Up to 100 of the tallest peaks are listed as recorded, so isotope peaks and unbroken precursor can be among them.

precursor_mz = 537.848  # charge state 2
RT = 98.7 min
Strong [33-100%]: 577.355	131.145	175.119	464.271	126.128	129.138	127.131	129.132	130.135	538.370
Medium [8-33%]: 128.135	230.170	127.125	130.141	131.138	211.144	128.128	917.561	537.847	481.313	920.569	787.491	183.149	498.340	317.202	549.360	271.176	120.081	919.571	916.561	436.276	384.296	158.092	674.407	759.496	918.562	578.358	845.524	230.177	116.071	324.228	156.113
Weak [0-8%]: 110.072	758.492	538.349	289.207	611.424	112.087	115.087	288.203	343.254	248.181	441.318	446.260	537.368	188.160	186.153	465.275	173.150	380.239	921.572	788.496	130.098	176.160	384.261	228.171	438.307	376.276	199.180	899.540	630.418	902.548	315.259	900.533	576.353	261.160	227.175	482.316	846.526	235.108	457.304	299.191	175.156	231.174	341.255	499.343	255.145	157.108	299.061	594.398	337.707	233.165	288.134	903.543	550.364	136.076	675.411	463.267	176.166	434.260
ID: [+229.1629]-SFIPLLR
Match confidence: 0.50
Other contenders: [+229.1629]-SFLPLIR (0.30); [+229.1629]-SFLPILR (0.15)
These differ only by I and L, which have the same mass.
Measured neutral mass: 1073.681 Da
Ions assigned (first sequence): 112.09 Imm-R-17, 120.08 Imm-F, 126.13 tag reporter, 127.13 tag reporter, 127.13 tag reporter, 128.13 tag reporter, 128.14 tag reporter, 129.13 tag reporter, 129.14 tag reporter, 130.14 tag reporter, 130.14 tag reporter, 131.14 tag reporter, 131.15 tag reporter, 157.11 y1-18, 158.09 y1-17, 175.12 y1, 183.15 IP-28 internal, 199.18 LL-28 internal, 211.14 IP internal, 227.18 LL internal, 230.17 tag ion, 231.17 tag ion iso1, 233.17 FI-28 internal, 261.16 FI internal, 271.18 y2-17, 288.20 y2, 289.21 a1, 317.20 b1, 324.23 IPL internal, 384.26 y3-17, 436.28 a2, 446.26 b2-18, 464.27 b2, 465.28 b2 iso1, 481.31 y4-17, 482.32 y4-17 iso1, 498.34 y4, 499.34 y4 iso1, 537.85 precursor^2+, 538.35 precursor^2+ iso1, 549.36 a3, 550.36 a3 iso1, 577.36 b3, 578.36 b3 iso1, 594.40 y5-17, 611.42 y5, 674.41 b4, 675.41 b4 iso1, 758.49 y6, 759.50 a5, 787.49 b5, 788.50 b5 iso1

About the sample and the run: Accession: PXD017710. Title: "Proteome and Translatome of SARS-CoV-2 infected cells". The sample was taken from Homo sapiens. The sample: run type: fraction series; material: cells; fraction: 8. The protease here was trypsin. Tandem mass spectra were obtained on Q Exactive HF by means of HCD fragmentation.